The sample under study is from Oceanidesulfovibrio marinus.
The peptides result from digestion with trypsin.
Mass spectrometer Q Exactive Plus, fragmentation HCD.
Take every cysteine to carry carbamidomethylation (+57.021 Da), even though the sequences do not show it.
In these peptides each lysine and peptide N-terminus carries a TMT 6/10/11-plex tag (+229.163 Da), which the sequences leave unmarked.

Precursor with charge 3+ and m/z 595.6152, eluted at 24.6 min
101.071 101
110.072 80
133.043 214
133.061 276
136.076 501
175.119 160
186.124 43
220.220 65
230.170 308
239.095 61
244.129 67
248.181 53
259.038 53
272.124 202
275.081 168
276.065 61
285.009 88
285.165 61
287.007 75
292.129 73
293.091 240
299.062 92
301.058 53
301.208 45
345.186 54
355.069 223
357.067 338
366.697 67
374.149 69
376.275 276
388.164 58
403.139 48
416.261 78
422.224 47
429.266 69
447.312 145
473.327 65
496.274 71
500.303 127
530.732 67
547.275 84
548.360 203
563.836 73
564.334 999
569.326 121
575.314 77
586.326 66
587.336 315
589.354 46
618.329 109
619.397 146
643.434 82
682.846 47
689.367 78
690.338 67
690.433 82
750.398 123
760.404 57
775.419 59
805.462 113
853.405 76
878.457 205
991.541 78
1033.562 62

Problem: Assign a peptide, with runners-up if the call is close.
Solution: AQASYQLCNVQCN
ID confidence: 99%
Next best: none

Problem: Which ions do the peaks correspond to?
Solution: 136.076 [imm Y], 587.336 [b4], 230.170 [tag ion], 133.061 [y1], 293.091 [y2], 133.043 [imm C(cam)], 878.457 [b6], 275.081 [y2-H2O], 500.303 [b3], 750.398 [b5], 569.326 [b4-H2O], 101.071 [imm Q], 991.541 [b7], 429.266 [b2], 374.149 [internal CNV], 276.065 [y2-NH3], 388.164 [internal LCN], 403.139 [y3-H2O], 301.208 [b1]

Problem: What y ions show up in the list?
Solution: y1 and y2.

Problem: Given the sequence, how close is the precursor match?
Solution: Theoretical m/z = 595.6134, thus error = +3.0 ppm.

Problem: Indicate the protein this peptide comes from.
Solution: Uncharacterized protein (DQK91_08600, A0A6P1ZHH8), residues 144 to 156.

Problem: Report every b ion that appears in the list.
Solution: b1, b2, b3, b4, b5, b6 and b7.